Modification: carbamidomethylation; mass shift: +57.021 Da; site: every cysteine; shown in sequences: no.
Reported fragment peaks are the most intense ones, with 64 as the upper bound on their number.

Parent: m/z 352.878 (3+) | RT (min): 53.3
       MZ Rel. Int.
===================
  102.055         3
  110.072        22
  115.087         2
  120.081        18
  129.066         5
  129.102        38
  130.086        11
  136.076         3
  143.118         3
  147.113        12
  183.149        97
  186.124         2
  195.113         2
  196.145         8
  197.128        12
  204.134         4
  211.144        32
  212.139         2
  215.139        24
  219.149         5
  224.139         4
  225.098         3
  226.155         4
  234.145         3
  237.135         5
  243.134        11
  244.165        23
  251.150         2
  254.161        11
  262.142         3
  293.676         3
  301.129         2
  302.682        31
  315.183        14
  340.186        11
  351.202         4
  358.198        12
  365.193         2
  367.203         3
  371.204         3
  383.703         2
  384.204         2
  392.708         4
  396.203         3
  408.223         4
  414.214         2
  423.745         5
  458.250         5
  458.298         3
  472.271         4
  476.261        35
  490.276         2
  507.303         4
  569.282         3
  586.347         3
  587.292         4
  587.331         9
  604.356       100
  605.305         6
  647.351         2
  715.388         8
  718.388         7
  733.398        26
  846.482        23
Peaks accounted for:
- y1, 147.113
- y2, 204.134
- y3, 351.202
- y4, 507.303
- y5, 604.356
- y5++, 302.682
- y6, 733.398
- y6++, 367.203
- y7, 846.482
- y7++, 423.745
- y8++, 472.271
- y8+++, 315.183
- b2, 211.144
- y1-H2O, 129.102
- y1-NH3, 130.086
- y2-H2O, 186.124
- y4-NH3, 490.276
- y5-NH3, 587.331
- y6-H2O, 715.388
- y6-H2O++, 358.198
- a2, 183.149
- internal IE-CO, 215.139
- internal IE, 243.134
- internal PR, 254.161
- internal PIE, 340.186
- internal PRFG, 458.250
- immonium E, 102.055
- immonium F, 120.081
First choice: LPIEPRFGK, 0.99
Mods: none; Elemental formula: C50H81N13O12; Share of listed intensity explained: 72%; Bond coverage: 8 of 8; Measured neutral mass: 1055.612 Da; Order not fixed by the main ion series: none

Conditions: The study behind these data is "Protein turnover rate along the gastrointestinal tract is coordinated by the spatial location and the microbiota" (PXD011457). Organism of origin: Mus musculus. Cleavage enzyme: trypsin. Peptide fragmentation: HCD.